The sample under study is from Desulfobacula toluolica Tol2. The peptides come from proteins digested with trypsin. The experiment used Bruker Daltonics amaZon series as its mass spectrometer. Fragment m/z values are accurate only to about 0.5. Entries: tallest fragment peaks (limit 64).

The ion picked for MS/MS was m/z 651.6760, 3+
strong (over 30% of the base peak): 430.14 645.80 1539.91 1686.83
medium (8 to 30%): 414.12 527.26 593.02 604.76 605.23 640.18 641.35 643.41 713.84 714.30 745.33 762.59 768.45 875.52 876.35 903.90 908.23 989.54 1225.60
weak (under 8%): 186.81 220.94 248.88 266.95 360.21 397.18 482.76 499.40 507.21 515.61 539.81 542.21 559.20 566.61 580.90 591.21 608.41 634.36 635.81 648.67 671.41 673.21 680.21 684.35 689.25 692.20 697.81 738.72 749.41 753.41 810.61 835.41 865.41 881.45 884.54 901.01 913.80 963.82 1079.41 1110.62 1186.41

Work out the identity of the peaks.
b2 (266.95), b3 (414.12), y4 (430.14), b8^2+ (482.76), b4 (527.26), y5-17 (542.21), y5 (559.20), y11^2+ (593.02), b10^2+ (605.23), b5 or y6-18 (640.18), precursor-18^3+ (645.80), b12^2+ (697.81), y13^2+ (713.84), y7 (745.33), b13-18^2+ (753.41), b13^2+ (762.59), b6 (768.45), b7 (865.41), y8 (876.35), b16^2+ (903.90), y16^2+ (908.23), y9 (989.54), y14 (1539.91), y15 (1686.83)

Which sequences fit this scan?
{"HEFIIKPVLMSVEPGEK": "99%"}

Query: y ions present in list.
y4, y5, y7, y8, y9, y11, y13, y14, y15 and y16.

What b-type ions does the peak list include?
b2, b3, b4, b6, b7, b8, b10, b12, b13 and b16.